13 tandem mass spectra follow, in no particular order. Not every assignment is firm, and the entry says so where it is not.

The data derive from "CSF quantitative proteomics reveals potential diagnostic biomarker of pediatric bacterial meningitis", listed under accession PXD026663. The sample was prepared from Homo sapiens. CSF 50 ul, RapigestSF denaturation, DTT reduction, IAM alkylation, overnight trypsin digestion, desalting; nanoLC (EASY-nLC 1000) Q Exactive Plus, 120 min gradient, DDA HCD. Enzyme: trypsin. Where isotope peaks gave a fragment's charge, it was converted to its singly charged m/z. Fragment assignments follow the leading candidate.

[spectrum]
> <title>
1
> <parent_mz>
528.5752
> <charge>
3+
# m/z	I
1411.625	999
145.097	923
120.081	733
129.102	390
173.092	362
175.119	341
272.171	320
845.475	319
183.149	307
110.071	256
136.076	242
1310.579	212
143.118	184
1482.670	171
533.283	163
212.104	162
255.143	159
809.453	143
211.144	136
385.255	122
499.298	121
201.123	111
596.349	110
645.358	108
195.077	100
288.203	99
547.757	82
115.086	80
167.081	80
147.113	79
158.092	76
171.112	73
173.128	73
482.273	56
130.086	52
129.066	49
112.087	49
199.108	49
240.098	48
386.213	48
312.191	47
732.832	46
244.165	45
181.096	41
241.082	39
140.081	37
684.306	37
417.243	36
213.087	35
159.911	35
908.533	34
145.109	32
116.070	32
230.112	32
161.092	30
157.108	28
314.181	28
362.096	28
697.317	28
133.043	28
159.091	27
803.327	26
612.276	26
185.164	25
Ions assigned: y1 +R = 175.119, y2 +P = 272.171, y3 +N = 386.213, y4 +F = 533.283, y9++ = 612.276, y10 +S = 1310.579, y11 +T = 1411.625, y12 +A = 1482.670, b2 +TA = 173.092, y1-H2O = 157.108, y1-NH3 = 158.092, y2-NH3 = 255.143, y11-H2O++ = 697.317, y12-H2O++ = 732.832, a2 = 145.097, internal NP = 212.104, internal QT = 230.112, imm R-NH3 = 112.087, imm F = 120.081, imm Y = 136.076
Putative IDs: {"TATSEYQTFFNPR with a sodium ion in place of a proton (+21.982 Da) (unlocalised)": "90%"}
Source protein: Prothrombin (F2, P00734) | Taxon: Homo sapiens

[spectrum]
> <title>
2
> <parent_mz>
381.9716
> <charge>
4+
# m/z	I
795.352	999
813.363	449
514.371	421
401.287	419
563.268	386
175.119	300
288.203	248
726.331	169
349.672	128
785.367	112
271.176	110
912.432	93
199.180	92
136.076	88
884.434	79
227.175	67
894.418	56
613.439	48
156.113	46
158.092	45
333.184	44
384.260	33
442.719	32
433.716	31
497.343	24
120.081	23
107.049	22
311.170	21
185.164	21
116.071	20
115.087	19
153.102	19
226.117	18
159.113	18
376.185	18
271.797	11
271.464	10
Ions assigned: y1 +R = 175.119, y2 +L = 288.203, y3 +L = 401.287, y4 +L = 514.371, y5 +V = 613.439, b4 = 563.268, b5 +Y = 726.331, b6 +S = 813.363, b7 +V = 912.432, y1-NH3 = 158.092, y2-NH3 = 271.176, y3-NH3 = 384.260, y4-NH3 = 497.343, b6-H2O = 795.352, b7-H2O = 894.418, a6 = 785.367, a7 = 884.434, internal LL-CO = 199.180, internal LL = 227.175, imm Y = 136.076
Putative IDs: {"[Carbamidomethyl]-RHPDYSVVLLLR": "60%", "RH[Carbamidomethyl]PDYSVVLLLR": "10%", "anything else": "30%"}

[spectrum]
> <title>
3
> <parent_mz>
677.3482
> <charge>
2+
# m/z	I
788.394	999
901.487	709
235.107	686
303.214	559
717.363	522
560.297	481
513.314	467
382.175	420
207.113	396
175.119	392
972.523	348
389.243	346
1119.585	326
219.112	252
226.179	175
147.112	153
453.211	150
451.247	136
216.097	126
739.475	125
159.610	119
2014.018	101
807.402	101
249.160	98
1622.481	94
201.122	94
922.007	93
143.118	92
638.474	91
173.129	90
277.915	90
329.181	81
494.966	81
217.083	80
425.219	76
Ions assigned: y1 +R = 175.119, y2 +K = 303.214, y6 = 717.363, y7 +A = 788.394, y8 +L = 901.487, y8++ = 451.247, y9 +A = 972.523, y10 +F = 1119.585, y10++ = 560.297, b2 +YA = 235.107, b3 +F = 382.175, b4 +A = 453.211, a2 = 207.113, a4 = 425.219, internal AF = 219.112
Putative IDs: {"YAFALAGNQDKR": "99%"}
Theoretical neutral mass: 1352.6837 Da | Source protein: Alpha-2-macroglobulin (A2M, P01023) | Taxon: Homo sapiens | Termini: one end was not made by the enzyme | Stretches of unproven order: Y1-A2, G7-D10

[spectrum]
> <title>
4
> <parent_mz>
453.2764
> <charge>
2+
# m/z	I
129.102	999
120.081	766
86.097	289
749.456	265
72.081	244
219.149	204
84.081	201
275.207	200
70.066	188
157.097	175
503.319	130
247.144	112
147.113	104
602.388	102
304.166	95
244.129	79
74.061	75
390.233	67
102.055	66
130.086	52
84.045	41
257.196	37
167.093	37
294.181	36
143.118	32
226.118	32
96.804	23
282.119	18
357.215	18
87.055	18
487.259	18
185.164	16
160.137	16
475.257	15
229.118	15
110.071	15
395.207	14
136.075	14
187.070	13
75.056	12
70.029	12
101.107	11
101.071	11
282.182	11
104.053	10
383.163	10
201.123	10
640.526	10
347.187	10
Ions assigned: y1 +K = 147.113, y2 +K = 275.207, y3 +N[Deamidated] = 390.233, y4 +L = 503.319, y5 +V = 602.388, y6 +F = 749.456, b2 +GV = 157.097, b3 +F = 304.166, y1-NH3 = 130.086, y2-H2O = 257.196, a2 = 129.102, internal LN[Deamidated]-CO = 201.123, internal VF-CO = 219.149, internal LN[Deamidated] = 229.118, internal N[Deamidated]K = 244.129, internal VF = 247.144, internal LN[Deamidated]K = 357.215, internal FVLN[Deamidated] = 475.257, imm V = 72.081, imm K-NH3 = 84.081, imm L/I = 86.097, imm K = 101.107, imm F = 120.081
Putative IDs: {"GVFVLN[Deamidated]KK": "99%"}
Theoretical neutral mass: 904.5382 Da | Stretches of unproven order: G1-V2

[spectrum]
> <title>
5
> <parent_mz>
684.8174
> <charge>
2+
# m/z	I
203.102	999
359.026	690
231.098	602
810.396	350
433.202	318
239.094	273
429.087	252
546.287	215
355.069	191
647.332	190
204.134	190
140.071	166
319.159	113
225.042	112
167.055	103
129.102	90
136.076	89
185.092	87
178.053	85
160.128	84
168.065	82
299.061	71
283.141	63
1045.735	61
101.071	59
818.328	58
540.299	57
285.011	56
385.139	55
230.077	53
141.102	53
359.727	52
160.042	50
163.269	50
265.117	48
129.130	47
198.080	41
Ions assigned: y1 +K[Carbamidomethyl] = 204.134, y2 +D = 319.159, y3 +N = 433.202, y4 +L = 546.287, y5 +T = 647.332, y6 +Y = 810.396, b2 +TE = 231.098, b4-H2O = 385.139, a2 = 203.102, internal ND = 230.077, internal YT = 265.117, imm Y = 136.076
Putative IDs: {"TEGDGVYTLNDK[Carbamidomethyl]": "45%", "TEGDGVYTLND[Carbamidomethyl]K": "30%", "anything else": "25%"}

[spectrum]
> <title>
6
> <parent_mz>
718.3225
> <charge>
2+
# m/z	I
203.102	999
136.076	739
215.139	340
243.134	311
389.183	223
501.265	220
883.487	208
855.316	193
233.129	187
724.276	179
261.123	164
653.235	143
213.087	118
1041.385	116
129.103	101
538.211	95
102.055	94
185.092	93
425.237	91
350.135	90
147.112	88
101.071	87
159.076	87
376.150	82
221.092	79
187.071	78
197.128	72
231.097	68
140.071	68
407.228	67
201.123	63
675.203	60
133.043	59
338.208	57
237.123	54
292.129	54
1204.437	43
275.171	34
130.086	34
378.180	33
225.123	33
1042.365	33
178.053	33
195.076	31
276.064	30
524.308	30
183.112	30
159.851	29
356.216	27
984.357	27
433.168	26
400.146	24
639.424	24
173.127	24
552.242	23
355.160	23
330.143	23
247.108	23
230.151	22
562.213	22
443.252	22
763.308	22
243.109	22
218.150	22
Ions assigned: y2 +PS = 203.102, b2 +EI = 243.134, b3 +L = 356.216, b4 +S = 443.252, y2-H2O = 185.092, b2-H2O = 225.123, b3-H2O = 338.208, b4-H2O = 425.237, b5-H2O = 524.308, a1 = 102.055, a2 = 215.139, internal TNN = 330.143, imm C(cam) = 133.043
Putative IDs: {"EILSVDC[Carbamidomethyl]STNNPS": "80%", "anything else": "20%"}

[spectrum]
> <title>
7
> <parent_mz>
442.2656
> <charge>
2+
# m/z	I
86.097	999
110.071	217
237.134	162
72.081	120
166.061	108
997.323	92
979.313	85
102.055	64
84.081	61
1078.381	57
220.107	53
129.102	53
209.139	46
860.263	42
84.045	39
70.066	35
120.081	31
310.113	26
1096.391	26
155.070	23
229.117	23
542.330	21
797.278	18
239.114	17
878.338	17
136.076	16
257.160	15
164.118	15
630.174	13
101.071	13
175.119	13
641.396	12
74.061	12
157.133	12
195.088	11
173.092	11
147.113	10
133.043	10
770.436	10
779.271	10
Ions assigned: none made
Putative IDs: none found

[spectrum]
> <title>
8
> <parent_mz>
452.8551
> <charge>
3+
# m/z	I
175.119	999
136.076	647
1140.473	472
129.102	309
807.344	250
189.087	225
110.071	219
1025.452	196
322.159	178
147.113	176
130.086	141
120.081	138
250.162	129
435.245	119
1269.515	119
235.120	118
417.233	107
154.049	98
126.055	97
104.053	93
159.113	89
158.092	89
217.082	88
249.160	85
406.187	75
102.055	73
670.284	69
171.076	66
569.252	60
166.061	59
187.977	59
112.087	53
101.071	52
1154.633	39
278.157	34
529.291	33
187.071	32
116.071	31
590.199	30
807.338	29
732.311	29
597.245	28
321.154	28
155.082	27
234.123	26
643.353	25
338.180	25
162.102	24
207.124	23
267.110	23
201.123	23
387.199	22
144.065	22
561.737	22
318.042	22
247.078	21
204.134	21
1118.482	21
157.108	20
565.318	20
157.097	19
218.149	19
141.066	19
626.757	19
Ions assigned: y1 +R = 175.119, y3 +C[Carbamidomethyl]A = 406.187, y4 +Y = 569.252, y5 +Y = 732.311, y9 = 1140.473, y10 +E = 1269.515, b2 +SE = 217.082, y1-H2O = 157.108, y1-NH3 = 158.092, y9-H2O++ = 561.737, a2 = 189.087, imm E = 102.055, imm R-NH3 = 112.087, imm Y = 136.076
Putative IDs: {"SEDTAVYYC[Carbamidomethyl]AR with a sodium ion in place of a proton (+21.982 Da) (unlocalised)": "90%"}

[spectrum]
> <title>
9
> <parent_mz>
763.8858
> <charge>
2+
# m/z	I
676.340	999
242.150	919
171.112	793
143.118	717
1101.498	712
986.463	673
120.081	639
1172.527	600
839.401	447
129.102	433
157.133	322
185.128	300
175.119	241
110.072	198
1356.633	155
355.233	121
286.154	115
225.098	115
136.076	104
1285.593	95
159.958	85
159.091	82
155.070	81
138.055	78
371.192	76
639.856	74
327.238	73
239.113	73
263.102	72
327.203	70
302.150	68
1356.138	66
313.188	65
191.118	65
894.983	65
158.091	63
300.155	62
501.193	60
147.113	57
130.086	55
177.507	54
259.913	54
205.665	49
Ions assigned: y1 +R = 175.119, y9 = 986.463, y10 +D = 1101.498, y11 +A = 1172.527, y13 +LA = 1356.633, b2 +GI = 171.112, b4 +LA = 355.233, y1-NH3 = 158.091, a2 = 143.118, a4 = 327.238, internal LAAD = 371.192
Putative IDs: {"GILAADESVGSMAKR plus a sodium ion in place of a proton (+21.982 Da), site not determined": "35%", "anything else": "65%"}

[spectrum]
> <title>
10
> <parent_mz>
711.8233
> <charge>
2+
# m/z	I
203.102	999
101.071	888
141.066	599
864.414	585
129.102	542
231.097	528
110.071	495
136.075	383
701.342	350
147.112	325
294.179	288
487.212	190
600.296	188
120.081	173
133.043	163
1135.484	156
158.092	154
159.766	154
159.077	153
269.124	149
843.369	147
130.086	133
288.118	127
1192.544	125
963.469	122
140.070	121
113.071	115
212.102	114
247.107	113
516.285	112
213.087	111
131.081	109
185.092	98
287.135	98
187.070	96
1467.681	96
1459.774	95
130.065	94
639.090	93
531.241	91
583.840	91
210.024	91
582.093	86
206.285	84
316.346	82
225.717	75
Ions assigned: y1 +K = 147.112, y4 +N[Ammonia-loss]NE = 487.212, y5 +L = 600.296, y6 +T = 701.342, y7 +Y = 864.414, y8 +V = 963.469, y11 +GDG = 1192.544, b2 +TE = 231.097, b3 +G = 288.118, y1-H2O = 129.102, y1-NH3 = 130.086, b2-H2O = 213.087, a2 = 203.102, internal EG-CO = 159.077, internal EG = 187.070, imm Y = 136.075
Putative IDs: {"TEGDGVYTLN[Ammonia-loss]NEK": "35%", "TEGDGVYTLNN[Ammonia-loss]EK": "35%", "anything else": "30%"}

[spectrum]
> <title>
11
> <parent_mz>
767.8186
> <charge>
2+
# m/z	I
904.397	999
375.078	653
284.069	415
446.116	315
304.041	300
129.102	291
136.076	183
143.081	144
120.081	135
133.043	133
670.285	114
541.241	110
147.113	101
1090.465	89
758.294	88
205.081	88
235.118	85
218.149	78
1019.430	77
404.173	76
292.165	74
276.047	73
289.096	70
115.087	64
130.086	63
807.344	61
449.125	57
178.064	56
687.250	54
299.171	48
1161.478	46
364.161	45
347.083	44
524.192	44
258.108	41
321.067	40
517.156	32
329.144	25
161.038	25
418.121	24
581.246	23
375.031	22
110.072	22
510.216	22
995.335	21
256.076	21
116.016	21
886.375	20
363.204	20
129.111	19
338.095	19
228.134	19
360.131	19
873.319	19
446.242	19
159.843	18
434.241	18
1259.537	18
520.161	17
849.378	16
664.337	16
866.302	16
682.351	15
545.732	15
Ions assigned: y2 +AD = 205.081, y4 +QA = 404.173, b2 +YK = 292.165, b3 +A = 363.204, b4 +A = 434.241, b6 +FT = 682.351, b10 = 1259.537, y3-H2O = 258.108, b6-H2O = 664.337, imm F = 120.081, imm C(cam) = 133.043, imm Y = 136.076
Putative IDs: {"YKAAFTEC[Carbamidomethyl]C[Carbamidomethyl]QAAD": "80%", "anything else": "20%"}

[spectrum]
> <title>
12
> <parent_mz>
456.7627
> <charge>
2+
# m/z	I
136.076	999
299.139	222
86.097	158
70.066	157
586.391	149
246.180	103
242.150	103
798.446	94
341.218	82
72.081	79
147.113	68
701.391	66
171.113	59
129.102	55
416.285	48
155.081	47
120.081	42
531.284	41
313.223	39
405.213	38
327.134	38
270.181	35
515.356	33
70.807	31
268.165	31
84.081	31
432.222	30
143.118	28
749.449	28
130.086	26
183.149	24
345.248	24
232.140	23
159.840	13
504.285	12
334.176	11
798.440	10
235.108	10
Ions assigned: y1 +K = 147.113, y2 +V = 246.180, y3 +V = 345.248, y4 +A = 416.285, y5 +V = 515.356, y6 +A = 586.391, y7 +Y = 749.449, b2 +YY = 327.134, y1-H2O = 129.102, y1-NH3 = 130.086, a2 = 299.139, internal AV-CO = 143.118, internal AV = 171.113, internal YA = 235.108, internal AVA = 242.150, internal VAV = 270.181, internal YAV = 334.176, internal AVAV = 341.218, internal YAVA = 405.213, imm V = 72.081, imm K-NH3 = 84.081, imm Y = 136.076
Putative IDs: {"YYAVAVVK": "99%"}
Theoretical neutral mass: 911.5117 Da | Termini: one end was not made by the enzyme | Stretches of unproven order: none

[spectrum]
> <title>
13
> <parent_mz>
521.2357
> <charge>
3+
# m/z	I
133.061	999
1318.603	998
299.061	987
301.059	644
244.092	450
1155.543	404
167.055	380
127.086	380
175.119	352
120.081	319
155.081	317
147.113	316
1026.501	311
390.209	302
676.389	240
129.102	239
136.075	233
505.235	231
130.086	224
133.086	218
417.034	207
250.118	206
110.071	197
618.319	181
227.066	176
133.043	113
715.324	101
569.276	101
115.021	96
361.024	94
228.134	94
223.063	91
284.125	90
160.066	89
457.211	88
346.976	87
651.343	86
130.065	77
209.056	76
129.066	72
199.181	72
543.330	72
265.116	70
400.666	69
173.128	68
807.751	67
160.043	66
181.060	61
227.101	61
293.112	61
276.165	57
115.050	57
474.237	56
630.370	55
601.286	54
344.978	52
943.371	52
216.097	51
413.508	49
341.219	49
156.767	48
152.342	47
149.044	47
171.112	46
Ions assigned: y1 +R = 175.119, y2 +T = 276.165, y3 +N = 390.209, y6++ +C[Carbamidomethyl]LD[Cation:Na] = 400.666, y7++ +L = 457.211, y8 +L = 1026.501, y9 +E = 1155.543, y10 +Y = 1318.603, b2 +DQ = 244.092, y8-NH3++ = 505.235, y9-H2O++ = 569.276, y11-NH3++ = 715.324, b2-NH3 = 227.066, a2 = 216.097, imm C(cam) = 133.043, imm Y = 136.075
Putative IDs: {"DQYELLC[Carbamidomethyl]LDNTR + a sodium ion in place of a proton (+21.982 Da) (site open)": "90%"}
Source protein: Serotransferrin (TF, P02787) | Taxon: Homo sapiens